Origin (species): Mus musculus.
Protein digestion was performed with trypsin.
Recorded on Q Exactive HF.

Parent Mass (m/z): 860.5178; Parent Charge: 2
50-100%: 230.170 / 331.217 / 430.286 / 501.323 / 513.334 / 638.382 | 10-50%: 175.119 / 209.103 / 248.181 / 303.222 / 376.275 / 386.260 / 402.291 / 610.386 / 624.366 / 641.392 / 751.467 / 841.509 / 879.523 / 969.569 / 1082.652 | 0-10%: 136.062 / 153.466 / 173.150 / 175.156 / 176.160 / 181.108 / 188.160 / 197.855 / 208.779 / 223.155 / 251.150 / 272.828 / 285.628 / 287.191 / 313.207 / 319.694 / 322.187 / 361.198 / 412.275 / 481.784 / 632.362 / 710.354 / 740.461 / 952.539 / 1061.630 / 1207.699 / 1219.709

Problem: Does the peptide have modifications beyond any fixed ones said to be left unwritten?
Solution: Yes, modified as follows: a TMT 6/10/11-plex tag on the N-terminus and a TMT 6/10/11-plex tag on K11.

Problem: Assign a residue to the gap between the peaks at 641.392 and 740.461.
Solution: The distance between the peaks is 99.069, which fits the residue mass of valine (V), 99.068.

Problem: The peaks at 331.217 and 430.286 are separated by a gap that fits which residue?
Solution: Gap of 99.069 observed, consistent with residue mass 99.068 for valine (V).

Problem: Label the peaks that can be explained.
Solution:
- tag ion, 230.170
- b3, 501.323
- b4, 638.382
- y2, 513.334
- b2, 430.286
- b1, 331.217
- y1, 376.275
- a4, 610.386
- a1, 303.222
- y7, 1082.652
- y5, 841.509
- a2, 402.291
- b5, 751.467
- y3, 641.392
- b6, 879.523
- y3-NH3, 624.366
- internal AH, 209.103
- y6, 969.569
- y4, 740.461
- y8, 1219.709
- y6-NH3, 952.539
- b8-H2O, 1061.630
- b9, 1207.699
- internal AHI, 322.187
- b2-H2O, 412.275
- internal AH-CO, 181.108
- internal HI, 251.150
- b7-H2O++, 481.784
- internal HI-CO, 223.155

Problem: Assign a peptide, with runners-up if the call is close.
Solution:
  [+229.1629]-TVAHIQTVQHK[+229.1629] (99%)

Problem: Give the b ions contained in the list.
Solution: b1, b2, b3, b4, b5, b6 and b9.

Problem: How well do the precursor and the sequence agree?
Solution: Expected m/z 860.5171; deviation +0.8 ppm.

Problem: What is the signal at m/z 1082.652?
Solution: m/z 1082.652 is assigned as y7, that is, the last 7 residues (IQTVQHK), charge 1+.